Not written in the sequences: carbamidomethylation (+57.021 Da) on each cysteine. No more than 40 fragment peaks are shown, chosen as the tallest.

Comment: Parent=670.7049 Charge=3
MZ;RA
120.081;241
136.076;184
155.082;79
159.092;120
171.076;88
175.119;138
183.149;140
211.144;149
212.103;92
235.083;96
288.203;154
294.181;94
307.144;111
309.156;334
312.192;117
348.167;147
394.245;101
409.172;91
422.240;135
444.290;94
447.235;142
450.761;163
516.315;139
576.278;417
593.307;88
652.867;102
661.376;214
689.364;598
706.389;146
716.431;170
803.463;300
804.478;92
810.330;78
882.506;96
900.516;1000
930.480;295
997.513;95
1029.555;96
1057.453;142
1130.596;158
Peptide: N[-17.0265]HLVEIPPNLPSSLVELR (70%); alternatively something else (30%)
Peak annotations: 175.12 is y1, 183.15 is int(IP-CO), 211.14 is int(IP), 212.10 is int(PN), 235.08 is b2, 288.20 is y2, 309.16 is int(PPN), 348.17 is b3, 422.24 is int(IPPN), 447.24 is b4, 450.76 is y8^2, 516.32 is y4, 576.28 is b5, 652.87 is y12-NH3^2, 661.38 is y12^2, 689.36 is b6, 716.43 is y6, 803.46 is y7, 882.51 is y8-H2O, 900.52 is y8, 997.51 is b9

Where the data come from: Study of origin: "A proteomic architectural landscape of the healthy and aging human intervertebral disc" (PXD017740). Taxon: Homo sapiens. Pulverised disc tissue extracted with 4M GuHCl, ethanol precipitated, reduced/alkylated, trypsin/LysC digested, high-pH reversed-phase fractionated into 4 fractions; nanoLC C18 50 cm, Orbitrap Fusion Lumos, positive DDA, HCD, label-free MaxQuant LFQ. Experimental condition: material: intervertebral disc; extract: 4M guanidine hydrochloride extract, tryptic peptides; fraction: high pH reversed-phase fraction 2. Enzymatic digestion was performed using trypsin. The peptide ions were fragmented by HCD; the mass spectrometer was Orbitrap Fusion Lumos.